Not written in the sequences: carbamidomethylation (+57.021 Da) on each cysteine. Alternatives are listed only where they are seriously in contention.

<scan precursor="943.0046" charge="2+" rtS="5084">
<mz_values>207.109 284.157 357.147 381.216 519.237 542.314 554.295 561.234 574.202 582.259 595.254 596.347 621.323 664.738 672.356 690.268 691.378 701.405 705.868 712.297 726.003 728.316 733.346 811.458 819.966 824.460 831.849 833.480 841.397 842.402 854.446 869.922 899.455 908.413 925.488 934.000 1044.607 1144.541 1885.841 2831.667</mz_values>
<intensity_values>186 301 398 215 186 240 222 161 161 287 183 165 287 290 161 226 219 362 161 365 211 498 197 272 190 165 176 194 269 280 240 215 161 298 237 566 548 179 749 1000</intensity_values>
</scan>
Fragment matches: 1044.607 -> y10; 357.147 -> b3 +NNQ; 728.316 -> b6 +LEE; 841.397 -> b7 +L; 819.966 -> y15-H2O 2+; 582.259 -> b5-NH3; 934.000 -> parent-H2O 2+; 842.402 -> b7 isotope
Best candidate: NNQLEELTPGALTFLPK
Chance of being right: 0.60
Could also be: none of these (confidence 0.40)

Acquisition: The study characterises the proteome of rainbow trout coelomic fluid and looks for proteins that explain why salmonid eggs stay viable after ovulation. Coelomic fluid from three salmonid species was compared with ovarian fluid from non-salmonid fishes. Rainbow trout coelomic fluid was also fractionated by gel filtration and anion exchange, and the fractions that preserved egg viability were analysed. Cleavage enzyme: trypsin. Run on timsTOF Pro.